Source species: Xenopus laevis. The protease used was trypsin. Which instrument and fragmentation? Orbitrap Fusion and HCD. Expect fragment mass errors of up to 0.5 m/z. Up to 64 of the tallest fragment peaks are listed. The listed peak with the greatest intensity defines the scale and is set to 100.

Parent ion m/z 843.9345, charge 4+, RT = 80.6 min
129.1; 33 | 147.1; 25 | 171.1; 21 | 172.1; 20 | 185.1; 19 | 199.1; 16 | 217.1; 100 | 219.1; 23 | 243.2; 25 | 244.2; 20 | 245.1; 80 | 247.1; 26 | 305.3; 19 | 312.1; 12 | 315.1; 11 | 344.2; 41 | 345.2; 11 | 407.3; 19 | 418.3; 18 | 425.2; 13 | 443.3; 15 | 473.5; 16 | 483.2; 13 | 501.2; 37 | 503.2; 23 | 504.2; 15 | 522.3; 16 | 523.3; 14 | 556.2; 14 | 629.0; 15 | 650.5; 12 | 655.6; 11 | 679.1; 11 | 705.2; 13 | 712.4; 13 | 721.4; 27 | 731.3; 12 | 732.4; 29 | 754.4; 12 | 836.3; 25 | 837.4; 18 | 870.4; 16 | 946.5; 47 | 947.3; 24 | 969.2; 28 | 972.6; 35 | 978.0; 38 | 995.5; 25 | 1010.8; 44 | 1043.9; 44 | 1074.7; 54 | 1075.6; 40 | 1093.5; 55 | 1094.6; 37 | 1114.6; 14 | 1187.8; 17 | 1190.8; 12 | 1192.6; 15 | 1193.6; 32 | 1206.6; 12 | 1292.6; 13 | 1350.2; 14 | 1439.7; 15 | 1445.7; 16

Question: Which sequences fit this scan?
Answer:
1) MLVVLVQGNRDPDSKVNDSLVEQDAQDLFK | 99%

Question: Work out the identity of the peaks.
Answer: 129.1 [y1-H2O+]; 147.1 [y1+]; 217.1 [a2+]; 245.1 [b2+]; 344.2 [b3+]; 407.3 [y3+]; 425.2 [b4-H2O+]; 443.3 [b4+]; 522.3 [y4+]; 556.2 [b5+ or b10++]; 650.5 [y5+]; 721.4 [y6+]; 836.3 [y7+]; 946.5 [y8-H2O+]; 947.3 [y8-H2O+ 13C]; 1010.8 [y27+++]; 1043.9 [y28+++]; 1074.7 [y19++]; 1093.5 [y9+]; 1094.6 [y9+ 13C]; 1192.6 [y10+]

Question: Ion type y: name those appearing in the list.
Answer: y1, y3, y4, y5, y6, y7, y9, y10, y19, y27 and y28.